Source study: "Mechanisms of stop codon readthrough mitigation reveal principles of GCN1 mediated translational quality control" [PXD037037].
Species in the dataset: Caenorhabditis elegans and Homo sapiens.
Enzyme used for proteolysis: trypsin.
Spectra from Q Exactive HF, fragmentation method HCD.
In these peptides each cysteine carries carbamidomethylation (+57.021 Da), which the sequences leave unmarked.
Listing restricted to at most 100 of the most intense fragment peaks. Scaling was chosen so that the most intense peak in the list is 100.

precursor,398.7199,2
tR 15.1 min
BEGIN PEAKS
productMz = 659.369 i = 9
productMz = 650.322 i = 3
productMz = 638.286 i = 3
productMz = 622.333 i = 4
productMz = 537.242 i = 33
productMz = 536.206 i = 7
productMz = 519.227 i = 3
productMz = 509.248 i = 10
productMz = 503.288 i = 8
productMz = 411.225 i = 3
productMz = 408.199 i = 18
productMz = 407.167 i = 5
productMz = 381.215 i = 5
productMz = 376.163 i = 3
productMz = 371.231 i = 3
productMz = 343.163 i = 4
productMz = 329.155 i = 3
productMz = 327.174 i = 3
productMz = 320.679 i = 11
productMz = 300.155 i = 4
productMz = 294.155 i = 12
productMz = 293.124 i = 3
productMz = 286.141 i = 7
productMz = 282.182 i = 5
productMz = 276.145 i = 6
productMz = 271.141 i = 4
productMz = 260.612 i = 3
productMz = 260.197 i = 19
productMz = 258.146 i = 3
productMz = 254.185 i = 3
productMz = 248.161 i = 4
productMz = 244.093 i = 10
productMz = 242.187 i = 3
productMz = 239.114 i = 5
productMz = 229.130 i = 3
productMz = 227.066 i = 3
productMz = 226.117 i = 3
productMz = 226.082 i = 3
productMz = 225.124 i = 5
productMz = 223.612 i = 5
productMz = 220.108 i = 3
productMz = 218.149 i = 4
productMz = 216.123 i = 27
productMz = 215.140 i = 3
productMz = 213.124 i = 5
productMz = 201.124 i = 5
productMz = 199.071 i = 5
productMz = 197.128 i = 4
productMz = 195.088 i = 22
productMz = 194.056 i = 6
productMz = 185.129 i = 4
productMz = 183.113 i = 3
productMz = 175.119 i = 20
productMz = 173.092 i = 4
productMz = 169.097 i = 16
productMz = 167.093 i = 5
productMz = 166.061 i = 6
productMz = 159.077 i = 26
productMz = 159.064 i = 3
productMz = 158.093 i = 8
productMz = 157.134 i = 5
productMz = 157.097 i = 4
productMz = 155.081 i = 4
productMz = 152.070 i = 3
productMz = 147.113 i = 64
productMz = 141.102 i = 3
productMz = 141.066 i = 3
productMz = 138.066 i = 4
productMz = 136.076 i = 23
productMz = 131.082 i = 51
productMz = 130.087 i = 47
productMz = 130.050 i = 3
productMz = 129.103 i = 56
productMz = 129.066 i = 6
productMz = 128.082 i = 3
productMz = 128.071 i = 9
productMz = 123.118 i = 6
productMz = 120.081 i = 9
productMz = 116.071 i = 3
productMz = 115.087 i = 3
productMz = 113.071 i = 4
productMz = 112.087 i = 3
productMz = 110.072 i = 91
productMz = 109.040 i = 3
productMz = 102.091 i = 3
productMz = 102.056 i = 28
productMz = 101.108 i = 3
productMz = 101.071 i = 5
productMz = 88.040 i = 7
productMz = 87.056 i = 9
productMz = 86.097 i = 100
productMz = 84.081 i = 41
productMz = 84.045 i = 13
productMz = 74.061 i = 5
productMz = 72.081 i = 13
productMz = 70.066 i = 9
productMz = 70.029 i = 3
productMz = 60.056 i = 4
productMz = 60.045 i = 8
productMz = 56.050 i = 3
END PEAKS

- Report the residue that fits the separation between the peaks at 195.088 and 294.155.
  Subtraction gives 99.067, which matches the residue mass of valine (V) (99.068).

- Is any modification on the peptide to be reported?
  None to report.

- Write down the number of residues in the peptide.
  Length: 7 residues.

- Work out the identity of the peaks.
    147.113 y1 +K
  260.197 y2 +L
  503.288 y4 +NE
  659.369 y6 +GV
  195.088 b2 +HG
  294.155 b3 +V
  408.199 b4 +N
  537.242 b5 +E
  650.322 b6 +L
  129.103 y1-H2O
  130.087 y1-NH3
  242.187 y2-H2O
  371.231 y3-H2O
  276.145 b3-H2O
  519.227 b5-H2O
  260.612 b5-NH3^2
  167.093 a2
  509.248 a5
  622.333 a6
  157.097 int GV
  226.082 int NE-H2O
  244.093 int NE
  271.141 int GVN
  343.163 int VNE
  72.081 imm(V)
  84.045 imm(E-H2O)
  84.081 imm(K-NH3)
  86.097 imm(L/I)
  87.056 imm(N)
  101.108 imm(K)
  102.056 imm(E)
  110.072 imm(H)

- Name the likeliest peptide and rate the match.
  HGVNELK
Certainty: firm, 98%

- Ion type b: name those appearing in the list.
  b2, b3, b4, b5 and b6.

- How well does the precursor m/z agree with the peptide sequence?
  A theoretical m/z of 398.7192 puts the error at +1.7 ppm.